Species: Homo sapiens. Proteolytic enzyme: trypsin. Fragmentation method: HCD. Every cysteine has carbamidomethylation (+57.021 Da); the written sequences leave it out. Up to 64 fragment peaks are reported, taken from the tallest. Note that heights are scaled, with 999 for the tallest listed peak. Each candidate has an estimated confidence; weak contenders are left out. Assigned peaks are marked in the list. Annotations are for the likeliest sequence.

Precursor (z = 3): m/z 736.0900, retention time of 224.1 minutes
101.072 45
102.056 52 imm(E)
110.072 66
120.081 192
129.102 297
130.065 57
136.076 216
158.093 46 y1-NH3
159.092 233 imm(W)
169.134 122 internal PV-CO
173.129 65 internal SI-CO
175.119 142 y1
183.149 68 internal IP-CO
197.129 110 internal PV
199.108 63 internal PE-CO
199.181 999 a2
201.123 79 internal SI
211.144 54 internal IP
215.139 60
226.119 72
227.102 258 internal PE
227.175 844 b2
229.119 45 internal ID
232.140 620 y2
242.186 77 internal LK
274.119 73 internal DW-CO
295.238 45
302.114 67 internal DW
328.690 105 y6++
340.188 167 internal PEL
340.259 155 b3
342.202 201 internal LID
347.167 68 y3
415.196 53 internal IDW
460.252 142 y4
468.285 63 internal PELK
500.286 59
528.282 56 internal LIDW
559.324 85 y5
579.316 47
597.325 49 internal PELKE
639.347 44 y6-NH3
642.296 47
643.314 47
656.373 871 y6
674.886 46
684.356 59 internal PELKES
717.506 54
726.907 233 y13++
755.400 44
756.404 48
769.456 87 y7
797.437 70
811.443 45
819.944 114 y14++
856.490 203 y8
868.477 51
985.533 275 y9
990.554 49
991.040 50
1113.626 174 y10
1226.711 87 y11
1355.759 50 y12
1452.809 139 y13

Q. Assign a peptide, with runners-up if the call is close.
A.
  LLLIDWPELKESIPVIN(deam)GR: 99%